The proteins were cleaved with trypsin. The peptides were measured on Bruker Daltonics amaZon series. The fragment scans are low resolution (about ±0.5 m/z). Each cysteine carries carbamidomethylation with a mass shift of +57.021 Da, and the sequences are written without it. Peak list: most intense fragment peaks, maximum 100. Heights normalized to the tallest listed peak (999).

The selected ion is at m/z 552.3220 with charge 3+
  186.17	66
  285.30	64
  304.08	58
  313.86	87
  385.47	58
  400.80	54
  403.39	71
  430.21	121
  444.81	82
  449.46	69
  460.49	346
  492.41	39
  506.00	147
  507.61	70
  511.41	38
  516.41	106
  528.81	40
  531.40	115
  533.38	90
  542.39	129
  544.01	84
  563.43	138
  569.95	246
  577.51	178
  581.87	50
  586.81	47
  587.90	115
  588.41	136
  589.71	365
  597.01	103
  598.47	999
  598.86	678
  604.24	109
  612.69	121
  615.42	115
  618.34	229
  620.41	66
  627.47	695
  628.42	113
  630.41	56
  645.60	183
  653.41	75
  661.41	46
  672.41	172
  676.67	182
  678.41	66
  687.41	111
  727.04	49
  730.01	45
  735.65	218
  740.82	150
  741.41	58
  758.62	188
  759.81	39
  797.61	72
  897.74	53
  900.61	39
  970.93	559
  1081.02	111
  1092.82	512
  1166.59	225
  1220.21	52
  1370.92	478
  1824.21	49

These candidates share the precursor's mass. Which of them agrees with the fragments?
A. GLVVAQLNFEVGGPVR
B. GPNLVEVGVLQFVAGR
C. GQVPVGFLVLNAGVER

C, i.e. GQVPVGFLVLNAGVER.

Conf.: almost certain, 99%
Matched peaks:
b2: 186.17
b3: 285.30
y3-H2O: 385.47
y3: 403.39
b9²⁺: 449.46
y4: 460.49
b10²⁺: 506.00
y5: 531.40
y11²⁺: 587.90
b12-H2O²⁺: 589.71
b12²⁺: 598.47
b13-H2O²⁺: 618.34
y6: 645.60
b14²⁺: 676.67
y14²⁺: 735.65
y7: 758.62
y7 iso1: 759.81
b9: 897.74
y9: 970.93
y13: 1370.92